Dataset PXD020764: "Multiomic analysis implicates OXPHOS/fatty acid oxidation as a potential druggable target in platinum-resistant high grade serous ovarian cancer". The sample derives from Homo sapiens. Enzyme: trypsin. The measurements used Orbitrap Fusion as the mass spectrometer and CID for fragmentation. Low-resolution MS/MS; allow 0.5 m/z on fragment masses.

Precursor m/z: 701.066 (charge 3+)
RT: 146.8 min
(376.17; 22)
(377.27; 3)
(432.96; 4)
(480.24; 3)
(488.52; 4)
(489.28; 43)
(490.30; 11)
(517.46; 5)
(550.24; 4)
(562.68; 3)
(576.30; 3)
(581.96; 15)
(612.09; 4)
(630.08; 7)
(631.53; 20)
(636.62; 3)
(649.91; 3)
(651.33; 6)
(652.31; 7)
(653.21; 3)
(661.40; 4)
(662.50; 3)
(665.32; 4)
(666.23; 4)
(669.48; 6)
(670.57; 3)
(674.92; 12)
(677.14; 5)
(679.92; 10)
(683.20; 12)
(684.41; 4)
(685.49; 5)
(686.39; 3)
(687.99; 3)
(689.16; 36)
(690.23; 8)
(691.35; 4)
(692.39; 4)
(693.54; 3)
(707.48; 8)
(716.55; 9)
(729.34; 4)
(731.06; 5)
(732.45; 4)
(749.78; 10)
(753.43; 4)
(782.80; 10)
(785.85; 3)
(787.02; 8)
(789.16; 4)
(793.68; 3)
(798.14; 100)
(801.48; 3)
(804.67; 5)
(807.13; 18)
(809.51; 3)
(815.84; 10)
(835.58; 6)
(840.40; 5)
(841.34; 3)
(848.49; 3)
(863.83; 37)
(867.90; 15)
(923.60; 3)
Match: [+229.1629]-YEEIVK[+42.0106]EVSTYIK[+229.1629] - 99%
Calculated mass: 2100.1760 Da | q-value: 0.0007 | Stretches of unproven order: Y1-E3, I4-E7
Peak annotations: {"y1": 376.17, "y2": 489.28, "y2+i": 490.30, "b7(2+)": 581.96, "b8(2+)": 631.53, "b3": 651.33, "y3": 652.31, "y3+i": 653.21, "b9(2+)": 674.92, "b10-18(2+)": 716.55, "y4": 753.43, "b11-18(2+)": 798.14, "b11(2+)": 807.13, "y5": 840.40, "b12(2+)": 863.83}